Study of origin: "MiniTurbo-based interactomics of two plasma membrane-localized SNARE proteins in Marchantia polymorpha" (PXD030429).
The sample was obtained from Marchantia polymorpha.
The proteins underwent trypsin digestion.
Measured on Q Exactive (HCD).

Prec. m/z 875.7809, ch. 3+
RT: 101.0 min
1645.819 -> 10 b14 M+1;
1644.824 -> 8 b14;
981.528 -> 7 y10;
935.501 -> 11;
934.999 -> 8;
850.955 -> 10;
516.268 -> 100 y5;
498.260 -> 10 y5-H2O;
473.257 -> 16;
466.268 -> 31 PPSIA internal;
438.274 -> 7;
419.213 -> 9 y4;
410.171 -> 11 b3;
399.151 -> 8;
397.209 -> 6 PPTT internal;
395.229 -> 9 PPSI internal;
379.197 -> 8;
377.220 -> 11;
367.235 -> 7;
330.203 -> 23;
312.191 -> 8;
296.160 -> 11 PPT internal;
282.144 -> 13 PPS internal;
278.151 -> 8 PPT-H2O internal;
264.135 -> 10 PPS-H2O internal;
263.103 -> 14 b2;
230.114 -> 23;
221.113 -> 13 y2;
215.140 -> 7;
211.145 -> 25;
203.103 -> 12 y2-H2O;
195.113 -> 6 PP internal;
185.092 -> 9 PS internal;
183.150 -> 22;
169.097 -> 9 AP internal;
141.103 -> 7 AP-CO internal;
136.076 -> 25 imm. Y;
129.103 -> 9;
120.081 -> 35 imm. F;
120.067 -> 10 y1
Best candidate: FDFISDIRPSVFGYPPSIAPPTTT
Confidence in the match: very likely
PTMs: none | Chemical formula: C124H181N27O36 | Monoisotopic mass: 2624.3163 Da | Mass error: +1.8 ppm | Share of listed intensity explained: 65% | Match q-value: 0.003 | Cleavage: one end was not made by the enzyme | Order not shown by the fragments: F1-D2, I4-Y14, P15-A19, P21-T22